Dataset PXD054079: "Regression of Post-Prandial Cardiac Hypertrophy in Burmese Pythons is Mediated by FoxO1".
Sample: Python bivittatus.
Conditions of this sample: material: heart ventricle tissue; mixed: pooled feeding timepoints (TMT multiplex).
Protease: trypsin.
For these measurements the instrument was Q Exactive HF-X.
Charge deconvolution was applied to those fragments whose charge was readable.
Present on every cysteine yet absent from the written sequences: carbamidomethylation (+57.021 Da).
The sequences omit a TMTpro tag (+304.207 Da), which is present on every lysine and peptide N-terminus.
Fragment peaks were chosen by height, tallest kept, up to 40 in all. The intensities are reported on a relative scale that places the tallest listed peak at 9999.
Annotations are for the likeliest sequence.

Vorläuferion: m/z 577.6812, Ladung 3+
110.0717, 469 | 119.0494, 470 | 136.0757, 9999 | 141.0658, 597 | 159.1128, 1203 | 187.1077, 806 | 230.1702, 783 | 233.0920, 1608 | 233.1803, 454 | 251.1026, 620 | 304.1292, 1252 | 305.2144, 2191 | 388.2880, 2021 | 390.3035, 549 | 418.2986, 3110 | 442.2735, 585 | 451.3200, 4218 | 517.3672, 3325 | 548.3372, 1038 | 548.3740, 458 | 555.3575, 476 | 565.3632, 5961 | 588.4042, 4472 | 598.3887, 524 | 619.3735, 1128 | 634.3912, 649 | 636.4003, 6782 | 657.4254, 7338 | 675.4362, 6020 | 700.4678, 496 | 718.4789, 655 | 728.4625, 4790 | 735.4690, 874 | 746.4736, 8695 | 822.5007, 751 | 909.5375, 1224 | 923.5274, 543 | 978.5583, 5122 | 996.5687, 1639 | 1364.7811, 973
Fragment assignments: 136.08: imm Y, 159.11: SV-CO internal, 187.11: SV internal, 233.09: YS-H2O internal, 251.10: YS internal, 305.21: intact tag, 390.30: a1, 418.30: b1, 451.32: y1, 517.37: b2, 548.34: y2-NH3, 565.36: y2, 588.40: b3, 619.37: y3-NH3, 636.40: y3, 657.43: b4-H2O, 675.44: b4, 718.48: a5, 728.46: b5-H2O, 735.47: y4, 746.47: b5, 822.50: y5, 909.54: b6, 978.56: b7-H2O, 996.57: b7
Top hit: LVASAYSVANK 99%
PTMs: only the fixed ones; Formula: C66[13C]14H133N15[15N]4O22; Theoretical neutral mass: 1730.0224 Da; Mass error: -0.3 ppm; Explained intensity: 89%; Bonds covered: 10 of 10; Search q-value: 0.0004; Species: Python bivittatus; Order taken from the database: none